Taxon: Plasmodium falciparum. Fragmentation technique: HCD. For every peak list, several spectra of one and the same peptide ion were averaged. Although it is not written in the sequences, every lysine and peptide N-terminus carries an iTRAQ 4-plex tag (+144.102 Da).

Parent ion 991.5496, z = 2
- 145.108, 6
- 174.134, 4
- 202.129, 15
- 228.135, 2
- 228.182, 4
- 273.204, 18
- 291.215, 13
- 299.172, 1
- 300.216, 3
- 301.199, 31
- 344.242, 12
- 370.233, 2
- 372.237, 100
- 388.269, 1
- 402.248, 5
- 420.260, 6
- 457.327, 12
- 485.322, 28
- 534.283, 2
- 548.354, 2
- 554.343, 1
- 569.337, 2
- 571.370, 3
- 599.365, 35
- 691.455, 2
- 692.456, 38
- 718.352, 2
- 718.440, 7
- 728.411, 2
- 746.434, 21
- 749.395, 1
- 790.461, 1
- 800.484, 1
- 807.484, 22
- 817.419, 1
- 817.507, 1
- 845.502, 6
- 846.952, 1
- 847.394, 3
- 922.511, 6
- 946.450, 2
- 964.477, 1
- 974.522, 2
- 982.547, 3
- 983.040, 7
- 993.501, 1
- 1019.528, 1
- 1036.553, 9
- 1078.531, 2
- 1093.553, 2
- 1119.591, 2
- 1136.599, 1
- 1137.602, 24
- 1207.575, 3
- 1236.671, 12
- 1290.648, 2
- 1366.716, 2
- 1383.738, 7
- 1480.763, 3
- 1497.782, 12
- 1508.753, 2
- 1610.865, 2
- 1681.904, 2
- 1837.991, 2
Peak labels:
ion	m/z
y1 +K	291.22
y2 +E	420.26
y3 +K	692.46
y4 +D	807.48
y5 +D	922.51
y6 +N	1036.55
y7 +T	1137.60
y8 +V	1236.67
y9 +F	1383.74
y10 +N	1497.78
y10++	749.40
y11 +I	1610.87
y12 +A	1681.90
b1 +G	202.13
b2 +V	301.20
b3 +A	372.24
b4 +I	485.32
b5 +N	599.37
b6 +F	746.43
b7 +V	845.50
b11	1290.65
y2-H2O	402.25
y4-NH3	790.46
y6-NH3	1019.53
y7-H2O	1119.59
y9-NH3	1366.72
y10-NH3	1480.76
a1	174.13
a2	273.20
a3	344.24
a4	457.33
a5	571.37
a6	718.44
a7	817.51
p-H2O++	982.55
p-NH3++	983.04
internal IN	228.14
internal AIN	299.17
cleaved tag	145.11
Candidates: {"GVAINFVTNDDKEK": 0.99}
Mods: only the fixed ones
Chemical formula: C79[13C]9H144N21[15N]3O27
Calculated mass: 1981.0846 Da
Matched intensity: 91%
Backbone bonds with an ion: 13 of 13